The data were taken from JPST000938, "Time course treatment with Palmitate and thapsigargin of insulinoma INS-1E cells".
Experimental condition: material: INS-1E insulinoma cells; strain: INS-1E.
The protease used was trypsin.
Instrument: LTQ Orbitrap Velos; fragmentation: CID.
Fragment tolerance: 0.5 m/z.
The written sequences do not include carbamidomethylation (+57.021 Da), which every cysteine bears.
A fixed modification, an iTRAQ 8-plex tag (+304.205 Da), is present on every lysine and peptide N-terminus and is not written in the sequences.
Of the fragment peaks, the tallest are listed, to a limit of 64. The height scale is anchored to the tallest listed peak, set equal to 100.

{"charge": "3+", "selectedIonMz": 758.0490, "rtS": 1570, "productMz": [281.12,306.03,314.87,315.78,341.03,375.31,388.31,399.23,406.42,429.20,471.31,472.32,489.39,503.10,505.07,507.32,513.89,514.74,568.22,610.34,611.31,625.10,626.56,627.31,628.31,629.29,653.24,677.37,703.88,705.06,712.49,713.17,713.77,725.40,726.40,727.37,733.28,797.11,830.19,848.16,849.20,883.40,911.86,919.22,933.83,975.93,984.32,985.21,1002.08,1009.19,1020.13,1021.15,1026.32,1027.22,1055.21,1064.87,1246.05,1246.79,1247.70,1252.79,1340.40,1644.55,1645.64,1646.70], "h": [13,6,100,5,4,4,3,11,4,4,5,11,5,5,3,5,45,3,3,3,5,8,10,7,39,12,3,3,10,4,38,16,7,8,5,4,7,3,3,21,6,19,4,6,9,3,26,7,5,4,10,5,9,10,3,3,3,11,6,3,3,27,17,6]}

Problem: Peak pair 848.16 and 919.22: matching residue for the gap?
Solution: A gap of 71.06 fits alanine (A), residue mass 71.04.

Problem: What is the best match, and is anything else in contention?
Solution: TTPEDATPEPGEDPRVTR (99%)

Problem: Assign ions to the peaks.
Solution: 314.87 (y5^2); 507.32 (b2); 513.89 (y9^2 or y14^3); 610.34 (y5-18); 626.56 (y11^2); 628.31 (y5); 629.29 (y5 iso1); 677.37 (y12^2); 703.88 (y13-18^2); 712.49 (y13^2); 733.28 (b4); 830.19 (b5-18); 848.16 (b5); 849.20 (b5 iso1); 883.40 (y16^2); 919.22 (b6); 933.83 (y17^2); 1020.13 (b7); 1021.15 (b7 iso1); 1026.32 (y9); 1644.55 (b13); 1645.64 (b13 iso1)

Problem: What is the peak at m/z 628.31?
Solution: The ion y5 accounts for m/z 628.31: the last 5 residues (PRVTR), charge 1+.

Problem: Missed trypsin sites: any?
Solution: 1 missed: after R15.

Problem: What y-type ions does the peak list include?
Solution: y5, y9, y11, y12, y13, y16 and y17.